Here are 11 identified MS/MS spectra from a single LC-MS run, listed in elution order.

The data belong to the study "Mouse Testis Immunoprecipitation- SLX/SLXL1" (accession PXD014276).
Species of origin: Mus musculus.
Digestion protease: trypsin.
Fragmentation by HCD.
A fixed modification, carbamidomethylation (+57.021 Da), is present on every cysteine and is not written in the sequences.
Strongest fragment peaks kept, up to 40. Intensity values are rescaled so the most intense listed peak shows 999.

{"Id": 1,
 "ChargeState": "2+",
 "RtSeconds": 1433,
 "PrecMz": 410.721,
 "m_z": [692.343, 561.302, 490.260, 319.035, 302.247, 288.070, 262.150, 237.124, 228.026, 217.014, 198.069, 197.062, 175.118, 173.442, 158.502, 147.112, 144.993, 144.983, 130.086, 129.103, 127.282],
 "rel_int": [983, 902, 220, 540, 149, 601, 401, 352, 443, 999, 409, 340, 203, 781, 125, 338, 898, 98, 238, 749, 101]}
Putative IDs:
  KMAVESR (very strong)
PTMs: none
Explained intensity: 31%
Residues whose order the peaks leave open: V4-E5
Peaks accounted for: y6 = 692.343; y5 = 561.302; y2 = 262.150; y4-NH3^2+ = 237.124; y4 = 490.260; y1 = 175.118

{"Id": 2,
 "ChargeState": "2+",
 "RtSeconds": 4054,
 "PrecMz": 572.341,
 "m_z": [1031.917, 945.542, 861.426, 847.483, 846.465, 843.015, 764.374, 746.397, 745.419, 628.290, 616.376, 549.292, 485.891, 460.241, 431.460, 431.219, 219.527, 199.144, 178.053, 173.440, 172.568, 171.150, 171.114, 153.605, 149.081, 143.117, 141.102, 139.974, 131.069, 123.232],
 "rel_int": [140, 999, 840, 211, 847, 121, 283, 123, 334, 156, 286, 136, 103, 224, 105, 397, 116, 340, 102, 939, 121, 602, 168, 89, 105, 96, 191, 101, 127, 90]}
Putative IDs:
  VVVTETQVIR (strong)
PTMs: none
Explained intensity: 40%
Protein: Gamma-tubulin complex component 5 (Tubgcp5, Q8BKN5)
Residues whose order the peaks leave open: T6-R10
Peaks accounted for: y8 = 945.542; y7 = 846.465; a2 = 171.150; b2 = 199.144; y6 = 745.419; y5 = 616.376

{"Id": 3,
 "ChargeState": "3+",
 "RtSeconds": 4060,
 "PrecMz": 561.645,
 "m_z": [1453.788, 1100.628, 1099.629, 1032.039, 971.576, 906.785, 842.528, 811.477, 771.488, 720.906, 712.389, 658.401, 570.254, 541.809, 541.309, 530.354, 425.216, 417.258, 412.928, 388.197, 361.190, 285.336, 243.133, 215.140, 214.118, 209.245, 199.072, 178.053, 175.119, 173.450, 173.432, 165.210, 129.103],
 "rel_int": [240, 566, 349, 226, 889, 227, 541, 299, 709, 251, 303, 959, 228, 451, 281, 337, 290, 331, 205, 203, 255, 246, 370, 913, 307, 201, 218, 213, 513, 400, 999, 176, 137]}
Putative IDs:
  LEQNVQEAIQLNKR (very strong)
PTMs: none
Explained intensity: 58%
Protein: Coiled-coil domain-containing protein 73 (Ccdc73, Q8CDM4)
Residues whose order the peaks leave open: L1-E2, Q3-V5, N12-K13
Peaks accounted for: y5 = 658.401; a2 = 215.140; y8 = 971.576; y6 = 771.488; y7 = 842.528; y1 = 175.119; y9-NH3^2+ = 541.809; b2 = 243.133; y9 = 1099.629; y4 = 530.354; y3 = 417.258; int. NV = 214.118; y12-NH3^2+ = 712.389; y9-H2O^2+ = 541.309; y12^2+ = 720.906

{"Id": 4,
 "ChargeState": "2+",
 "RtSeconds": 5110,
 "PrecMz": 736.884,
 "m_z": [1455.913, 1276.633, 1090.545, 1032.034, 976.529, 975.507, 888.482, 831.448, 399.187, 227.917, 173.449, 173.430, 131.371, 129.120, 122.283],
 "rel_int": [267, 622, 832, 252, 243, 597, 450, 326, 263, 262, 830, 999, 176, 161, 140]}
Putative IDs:
  VPSVDSGAIITEER (strong)
PTMs: none
Explained intensity: 48%
Protein: Centrosomal protein of 295 kDa (Cep295, Q8BQ48)
Residues whose order the peaks leave open: V1-P2, S3-V4, A8-R14
Peaks accounted for: y10 = 1090.545; y12 = 1276.633; y9 = 975.507; y8 = 888.482; y7 = 831.448; int. PSVD = 399.187

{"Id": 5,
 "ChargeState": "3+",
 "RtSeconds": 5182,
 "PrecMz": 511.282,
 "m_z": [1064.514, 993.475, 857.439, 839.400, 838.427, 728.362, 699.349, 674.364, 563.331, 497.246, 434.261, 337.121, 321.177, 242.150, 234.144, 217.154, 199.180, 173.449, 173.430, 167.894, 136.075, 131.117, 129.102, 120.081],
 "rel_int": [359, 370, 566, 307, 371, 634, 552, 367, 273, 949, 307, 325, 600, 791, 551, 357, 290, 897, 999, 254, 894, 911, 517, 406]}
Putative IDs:
  LQLLAHQYMISSK (very strong)
PTMs: none
Explained intensity: 49%
Protein: Centrosomal protein of 104 kDa (Cep104, Q80V31)
Residues whose order the peaks leave open: L1-Q2, H6-Q7, Y8-M9, S12-K13
Peaks accounted for: y8^2+ = 497.246; Y immonium = 136.075; b2 = 242.150; y6 = 728.362; y3 = 321.177; y2 = 234.144; y1-H2O = 129.102; y8 = 993.475; y9 = 1064.514; y7-NH3 = 839.400; y4 = 434.261

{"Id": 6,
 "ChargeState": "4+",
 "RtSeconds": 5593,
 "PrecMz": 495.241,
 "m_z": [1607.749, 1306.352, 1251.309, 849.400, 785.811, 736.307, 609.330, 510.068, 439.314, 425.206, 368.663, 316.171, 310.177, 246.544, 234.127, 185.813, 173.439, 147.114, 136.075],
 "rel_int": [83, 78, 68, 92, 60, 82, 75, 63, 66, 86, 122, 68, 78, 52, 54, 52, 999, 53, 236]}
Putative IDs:
  SGHHM[+15.9949]LGLIEDYDALYK (strong)
PTMs: oxidation on M5
Explained intensity: 33%
Protein: CDK5 regulatory subunit-associated protein 2 (Cdk5rap2, Q8K389)
Residues whose order the peaks leave open: S1-G7, I9-Y12, D13-L15
Peaks accounted for: Y immonium = 136.075; b7^2+ = 368.663; b8 = 849.400; b8^2+ = 425.206; b7 = 736.307; y2 = 310.177; y5 = 609.330; y1 = 147.114

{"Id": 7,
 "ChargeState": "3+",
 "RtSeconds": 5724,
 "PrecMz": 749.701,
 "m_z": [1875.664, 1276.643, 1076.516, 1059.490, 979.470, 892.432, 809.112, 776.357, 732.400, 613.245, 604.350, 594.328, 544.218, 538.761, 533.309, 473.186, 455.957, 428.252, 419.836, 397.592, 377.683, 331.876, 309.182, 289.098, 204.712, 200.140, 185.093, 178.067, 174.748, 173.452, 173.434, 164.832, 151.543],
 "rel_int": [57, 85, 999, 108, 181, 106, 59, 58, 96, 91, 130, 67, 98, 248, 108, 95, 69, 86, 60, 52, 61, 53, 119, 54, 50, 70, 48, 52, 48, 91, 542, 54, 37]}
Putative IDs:
  QVSLPSCQASLPSCQASALSR (strong)
PTMs: only the fixed ones
Explained intensity: 62%
Protein: PAS domain containing repressor 1 (Pasd1, J9JI72)
Residues whose order the peaks leave open: Q1-L4, P5-A9, S10-L11, S17-R21
Peaks accounted for: y10 = 1076.516; y10^2+ = 538.761; y9 = 979.470; y6 = 604.350; y5 = 533.309; y10-NH3 = 1059.490; y8 = 892.432; int. PSCQA = 544.218; y7 = 732.400; int. PSCQ = 473.186; b4 = 428.252; y12 = 1276.643; a2 = 200.140; b6-H2O = 594.328; int. CQ = 289.098; int. PS = 185.093

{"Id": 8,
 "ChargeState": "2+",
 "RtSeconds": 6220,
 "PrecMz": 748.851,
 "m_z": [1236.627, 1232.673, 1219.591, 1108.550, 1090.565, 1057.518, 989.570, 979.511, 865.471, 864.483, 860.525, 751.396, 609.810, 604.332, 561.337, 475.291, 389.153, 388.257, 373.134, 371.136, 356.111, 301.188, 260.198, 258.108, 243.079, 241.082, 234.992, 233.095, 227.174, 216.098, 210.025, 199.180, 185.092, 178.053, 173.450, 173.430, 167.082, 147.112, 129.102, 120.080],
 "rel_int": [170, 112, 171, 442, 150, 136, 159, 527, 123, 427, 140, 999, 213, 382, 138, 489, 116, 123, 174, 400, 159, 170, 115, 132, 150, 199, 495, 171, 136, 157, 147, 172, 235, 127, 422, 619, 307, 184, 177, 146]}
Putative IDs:
  EMQEDIFESQLK (very strong)
PTMs: none
Explained intensity: 59%
Protein: Centrosomal protein of 120 kDa (Cep120, Q7TSG1)
Residues whose order the peaks leave open: E1-M2
Peaks accounted for: y6 = 751.396; y8 = 979.511; y4 = 475.291; y9 = 1108.550; y7 = 864.483; b3-H2O = 371.136; y5 = 604.332; y10-H2O^2+ = 609.810; y1 = 147.112; y1-H2O = 129.102; int. QED = 373.134; y10-NH3 = 1219.591; a2 = 233.095; y10 = 1236.627; int. SQ = 216.098; b2-H2O = 243.079; F immonium = 120.080; int. QE = 258.108; y3 = 388.257; b3 = 389.153; y2 = 260.198

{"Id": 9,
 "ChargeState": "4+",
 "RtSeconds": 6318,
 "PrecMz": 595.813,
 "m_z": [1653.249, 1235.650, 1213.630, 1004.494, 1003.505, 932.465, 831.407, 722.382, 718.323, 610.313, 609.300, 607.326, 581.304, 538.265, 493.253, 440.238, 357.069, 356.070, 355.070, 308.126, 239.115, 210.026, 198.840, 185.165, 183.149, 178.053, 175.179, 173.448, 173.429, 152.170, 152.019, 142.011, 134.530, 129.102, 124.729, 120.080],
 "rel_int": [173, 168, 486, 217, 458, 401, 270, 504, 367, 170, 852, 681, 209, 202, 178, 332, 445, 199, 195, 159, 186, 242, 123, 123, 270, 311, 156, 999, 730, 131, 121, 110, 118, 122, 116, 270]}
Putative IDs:
  THLADAITTSGVPLATLYDHQR (strong)
PTMs: none
Explained intensity: 47%
Protein: Centrosome-associated protein 350 (Cep350, E9Q309)
Residues whose order the peaks leave open: T1-H2, L3-D5, T8-V12, P13-L14, Y18-D19, H20-R22
Peaks accounted for: b6 = 609.300; y10^2+ = 607.326; b7 = 722.382; y10 = 1213.630; y8 = 1003.505; y7 = 932.465; y5 = 718.323; y3 = 440.238; y6 = 831.407; a6 = 581.304; b5 = 538.265; b2 = 239.115; y8-H2O^2+ = 493.253

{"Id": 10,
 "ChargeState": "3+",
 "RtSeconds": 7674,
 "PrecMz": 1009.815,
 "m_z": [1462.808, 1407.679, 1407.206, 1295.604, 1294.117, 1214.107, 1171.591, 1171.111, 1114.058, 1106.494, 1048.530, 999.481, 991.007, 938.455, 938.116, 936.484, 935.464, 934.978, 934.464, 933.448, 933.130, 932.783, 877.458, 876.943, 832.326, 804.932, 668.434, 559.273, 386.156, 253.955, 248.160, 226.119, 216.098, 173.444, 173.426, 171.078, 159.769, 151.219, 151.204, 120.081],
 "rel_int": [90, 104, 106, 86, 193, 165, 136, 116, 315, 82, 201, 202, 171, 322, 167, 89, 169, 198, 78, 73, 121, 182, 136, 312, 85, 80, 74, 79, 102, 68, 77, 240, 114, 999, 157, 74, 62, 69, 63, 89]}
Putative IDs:
  NTPQCSLMDLDGSFLSVARPQNYGQTK (strong)
PTMs: only the fixed ones
Explained intensity: 39%
Residues whose order the peaks leave open: N1-T2, P3-Q4, S6-L7, G12-S13, F14-R19, P20-Q25, T26-K27
Peaks accounted for: y25^3+ iso1 = 938.455; y20^2+ = 1114.058; y16^2+ = 876.943; y19^2+ = 1048.530; y23^2+ = 1294.117; y18^2+ = 991.007; y8 = 935.464; y25^3+ = 938.116; y22^2+ = 1214.107; b2 = 216.098; F immonium = 120.081; y14^2+ = 804.932; y17^2+ = 934.464; y2 = 248.160

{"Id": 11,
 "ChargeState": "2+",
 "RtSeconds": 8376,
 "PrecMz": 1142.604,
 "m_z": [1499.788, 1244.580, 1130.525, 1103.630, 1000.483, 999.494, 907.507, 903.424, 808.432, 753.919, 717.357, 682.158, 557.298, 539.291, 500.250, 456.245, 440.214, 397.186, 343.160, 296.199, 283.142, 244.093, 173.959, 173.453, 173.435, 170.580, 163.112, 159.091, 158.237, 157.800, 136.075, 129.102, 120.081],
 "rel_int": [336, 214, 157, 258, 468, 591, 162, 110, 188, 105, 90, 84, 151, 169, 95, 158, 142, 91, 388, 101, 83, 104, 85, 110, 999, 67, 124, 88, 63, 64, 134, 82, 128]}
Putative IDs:
  VDQLTIDPQGNPVVNFTLWK (strong)
PTMs: none
Explained intensity: 38%
Protein: Leucine-rich repeat-containing protein 49 (Lrrc49, Q91YK0)
Residues whose order the peaks leave open: V1-Q3, I6-D7, P8-N11, P12-V13, N15-K20
Peaks accounted for: b3 = 343.160; y13 = 1499.788; y9 = 1103.630; y6 = 808.432; b5-H2O = 539.291; y7 = 907.507; b4 = 456.245; b5 = 557.298; F immonium = 120.081; int. PVV = 296.199; int. PQGN = 397.186; W immonium = 159.091; int. PQG = 283.142; y1-H2O = 129.102